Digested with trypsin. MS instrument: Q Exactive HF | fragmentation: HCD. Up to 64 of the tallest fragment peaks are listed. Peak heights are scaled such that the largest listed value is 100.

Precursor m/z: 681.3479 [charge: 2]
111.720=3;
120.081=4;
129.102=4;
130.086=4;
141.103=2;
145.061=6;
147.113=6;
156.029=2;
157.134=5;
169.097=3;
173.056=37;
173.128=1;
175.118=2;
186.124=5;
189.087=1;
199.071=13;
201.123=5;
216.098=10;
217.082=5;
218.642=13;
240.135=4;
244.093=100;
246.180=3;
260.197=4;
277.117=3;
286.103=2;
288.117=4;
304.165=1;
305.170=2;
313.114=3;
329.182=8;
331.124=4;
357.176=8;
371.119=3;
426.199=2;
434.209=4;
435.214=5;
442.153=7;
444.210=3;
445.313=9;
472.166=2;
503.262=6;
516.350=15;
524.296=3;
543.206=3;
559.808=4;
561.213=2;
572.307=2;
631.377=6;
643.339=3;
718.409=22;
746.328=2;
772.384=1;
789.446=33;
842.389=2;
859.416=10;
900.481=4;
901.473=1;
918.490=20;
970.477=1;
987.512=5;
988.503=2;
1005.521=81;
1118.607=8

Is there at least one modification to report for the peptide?
Yes, as follows: carbamidomethylation on K11.

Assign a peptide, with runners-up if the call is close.
#1 DGAISEASDAK(cam)LK (0.90)

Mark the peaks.
b3: 244.093
y9: 1005.521
b2: 173.056
y7: 789.446
y6: 718.409
y8: 918.490
y4: 516.350
internal SE-H2O: 199.071
a3: 216.098
y3: 445.313
a4: 329.182
y10: 1118.607
b4: 357.176
y1: 147.113
y5: 631.377
a2: 145.061
y9 2+: 503.262
internal IS: 201.123
y9-H2O: 987.512
internal SE: 217.082
y8-H2O: 900.481
internal SEA: 288.117
y2: 260.197
y10 2+: 559.808
y1-H2O: 129.102
y1-NH3: 130.086
b5: 444.210
y9-NH3: 988.503
b5-H2O: 426.199
internal SE-CO: 189.087
internal IS-CO: 173.128